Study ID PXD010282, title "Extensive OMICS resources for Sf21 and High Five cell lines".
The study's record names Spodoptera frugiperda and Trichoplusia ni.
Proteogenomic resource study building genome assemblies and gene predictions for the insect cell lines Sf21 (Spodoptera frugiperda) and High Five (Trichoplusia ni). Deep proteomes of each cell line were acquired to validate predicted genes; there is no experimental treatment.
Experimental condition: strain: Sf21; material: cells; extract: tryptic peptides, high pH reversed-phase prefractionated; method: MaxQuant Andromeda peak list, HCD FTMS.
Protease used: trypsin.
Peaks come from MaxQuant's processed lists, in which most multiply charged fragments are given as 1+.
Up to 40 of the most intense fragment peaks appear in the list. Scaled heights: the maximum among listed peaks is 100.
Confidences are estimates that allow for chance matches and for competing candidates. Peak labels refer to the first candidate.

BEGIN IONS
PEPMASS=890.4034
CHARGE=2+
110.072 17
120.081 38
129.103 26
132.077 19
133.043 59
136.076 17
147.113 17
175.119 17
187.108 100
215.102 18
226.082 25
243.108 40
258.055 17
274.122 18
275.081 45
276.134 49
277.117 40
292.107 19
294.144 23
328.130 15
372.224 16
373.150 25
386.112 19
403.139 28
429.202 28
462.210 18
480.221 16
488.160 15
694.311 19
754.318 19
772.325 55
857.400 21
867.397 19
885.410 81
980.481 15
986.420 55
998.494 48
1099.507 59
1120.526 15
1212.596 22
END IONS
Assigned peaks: {"294.144": "y2+ +QF", "215.102": "b2+ +DV", "694.311": "b7+", "986.420": "b9+ +YE", "1099.507": "b10+ +L", "1212.596": "b11+ +L", "276.134": "y2-H2O+", "277.117": "y2-NH3+", "187.108": "a2+", "403.139": "internal C[+57.0215]NQ", "480.221": "internal PGSHT", "110.072": "immonium H", "120.081": "immonium F", "133.043": "immonium C(cam)", "136.076": "immonium Y"}
Peptide call: DVPGSHTYELLC[+57.0215]NQF (very strong, 99%)
Modified residues: carbamidomethylation on C12; Theoretical neutral mass: 1778.7934 Da; Cleavages seen: 6 of 14; Neutral mass: 1778.792 Da; Peptide ends: one end was not made by the enzyme; Residues the ladder does not order: D1-V2, P3-T7, Y8-E9, C12-N13, Q14-F15